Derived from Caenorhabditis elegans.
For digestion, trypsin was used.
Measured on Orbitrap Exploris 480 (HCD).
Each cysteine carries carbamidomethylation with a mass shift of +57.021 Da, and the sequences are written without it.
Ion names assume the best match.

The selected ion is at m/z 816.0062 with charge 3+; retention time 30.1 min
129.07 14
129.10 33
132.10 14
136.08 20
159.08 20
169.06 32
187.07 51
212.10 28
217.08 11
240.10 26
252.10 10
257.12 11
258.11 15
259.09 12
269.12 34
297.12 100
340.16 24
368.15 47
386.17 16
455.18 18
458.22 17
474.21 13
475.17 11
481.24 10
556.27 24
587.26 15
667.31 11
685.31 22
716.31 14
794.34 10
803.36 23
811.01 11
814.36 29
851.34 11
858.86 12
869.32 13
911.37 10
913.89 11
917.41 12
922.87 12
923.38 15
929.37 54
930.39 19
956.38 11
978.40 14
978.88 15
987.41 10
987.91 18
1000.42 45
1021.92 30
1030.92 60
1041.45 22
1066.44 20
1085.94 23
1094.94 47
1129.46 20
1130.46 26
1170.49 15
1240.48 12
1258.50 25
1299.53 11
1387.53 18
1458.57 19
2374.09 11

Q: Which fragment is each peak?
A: {"internal-GA": 129.07, "y1": 132.10, "a2": 159.08, "b2-H2O": 169.06, "b2": 187.07, "internal-SE": 217.08, "b3-H2O": 240.10, "internal-GAGA": 257.12, "b3": 258.11, "internal-EE": 259.09, "b4-H2O": 297.12, "b5-H2O": 368.15, "b5": 386.17, "b6-H2O": 455.18, "internal-EEKA": 458.22, "internal-SEEE": 475.17, "y4-H2O": 481.24, "y5": 556.27, "y6-H2O": 667.31, "y6": 685.31, "y7": 814.36, "y8-H2O": 911.37, "y16-H2O^2+": 913.89, "y16^2+": 922.87, "y8": 929.37, "y17-H2O^2+": 978.40, "y17-NH3^2+": 978.88, "y17^2+": 987.41, "y17^2+ 13C": 987.91, "y9": 1000.42, "y18-H2O^2+": 1021.92, "y18^2+": 1030.92, "b11-H2O": 1041.45, "y19^2+": 1066.44, "y20-H2O^2+": 1085.94, "y20^2+": 1094.94, "y10": 1129.46, "y21^2+": 1130.46, "b12-H2O": 1170.49, "y11-H2O": 1240.48, "y11": 1258.50, "b13-H2O": 1299.53, "y12": 1387.53, "y13": 1458.57}

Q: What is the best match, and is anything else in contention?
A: EGAGASEEEKAEEEADEEGHTEL, probability 0.99